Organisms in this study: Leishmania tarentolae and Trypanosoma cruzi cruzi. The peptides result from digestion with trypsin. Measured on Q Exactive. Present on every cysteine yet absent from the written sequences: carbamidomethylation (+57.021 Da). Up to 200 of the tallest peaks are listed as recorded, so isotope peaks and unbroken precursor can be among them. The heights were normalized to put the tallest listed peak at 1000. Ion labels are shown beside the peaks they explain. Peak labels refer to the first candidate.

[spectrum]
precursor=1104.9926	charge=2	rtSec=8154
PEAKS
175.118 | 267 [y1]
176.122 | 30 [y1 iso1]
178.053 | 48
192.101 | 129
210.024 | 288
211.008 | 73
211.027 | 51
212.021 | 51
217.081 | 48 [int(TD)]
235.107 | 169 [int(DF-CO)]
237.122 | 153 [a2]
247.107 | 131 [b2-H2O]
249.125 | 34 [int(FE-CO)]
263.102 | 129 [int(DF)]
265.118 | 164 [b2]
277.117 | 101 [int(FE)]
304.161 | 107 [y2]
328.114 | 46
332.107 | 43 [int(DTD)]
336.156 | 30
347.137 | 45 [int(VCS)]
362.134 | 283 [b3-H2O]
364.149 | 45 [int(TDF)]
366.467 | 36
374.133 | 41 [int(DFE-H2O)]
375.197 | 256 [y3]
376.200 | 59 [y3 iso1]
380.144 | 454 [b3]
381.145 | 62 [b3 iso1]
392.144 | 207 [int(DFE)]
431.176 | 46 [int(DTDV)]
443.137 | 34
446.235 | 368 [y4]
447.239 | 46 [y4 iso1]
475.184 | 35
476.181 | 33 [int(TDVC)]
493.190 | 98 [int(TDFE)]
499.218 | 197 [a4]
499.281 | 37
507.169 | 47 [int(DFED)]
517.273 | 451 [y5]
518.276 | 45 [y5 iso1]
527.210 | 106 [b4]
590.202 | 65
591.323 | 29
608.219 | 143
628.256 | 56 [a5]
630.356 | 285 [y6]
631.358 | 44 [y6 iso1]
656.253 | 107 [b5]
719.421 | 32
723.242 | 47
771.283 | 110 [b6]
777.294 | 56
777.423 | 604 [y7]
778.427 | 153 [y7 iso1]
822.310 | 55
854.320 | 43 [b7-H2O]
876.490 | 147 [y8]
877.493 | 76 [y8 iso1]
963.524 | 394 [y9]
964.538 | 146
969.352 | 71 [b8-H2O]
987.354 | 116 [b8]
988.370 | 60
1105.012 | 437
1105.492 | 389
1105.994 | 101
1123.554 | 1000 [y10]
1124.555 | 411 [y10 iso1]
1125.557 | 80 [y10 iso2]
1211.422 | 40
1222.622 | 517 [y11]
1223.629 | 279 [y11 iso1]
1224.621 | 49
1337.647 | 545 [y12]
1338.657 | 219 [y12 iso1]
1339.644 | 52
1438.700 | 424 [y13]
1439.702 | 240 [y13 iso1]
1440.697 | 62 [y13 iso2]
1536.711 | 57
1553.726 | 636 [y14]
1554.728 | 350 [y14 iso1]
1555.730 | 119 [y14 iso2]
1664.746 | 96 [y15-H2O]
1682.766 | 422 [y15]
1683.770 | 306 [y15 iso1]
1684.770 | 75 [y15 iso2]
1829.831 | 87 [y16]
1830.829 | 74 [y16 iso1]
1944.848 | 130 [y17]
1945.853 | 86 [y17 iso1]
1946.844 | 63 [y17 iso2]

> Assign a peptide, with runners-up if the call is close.
YTDFEDTDVCSVFLAAAER [0.99]

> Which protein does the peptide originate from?
Uncharacterized protein (C3747_146g35, A0A2V2W7M5, Trypanosoma cruzi), residues 273 to 291 (not unique: other genes encoding it, 2).

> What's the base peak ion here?
m/z 1123.554 is identified as y10, representing the last 10 residues (CSVFLAAAER), charge 1+.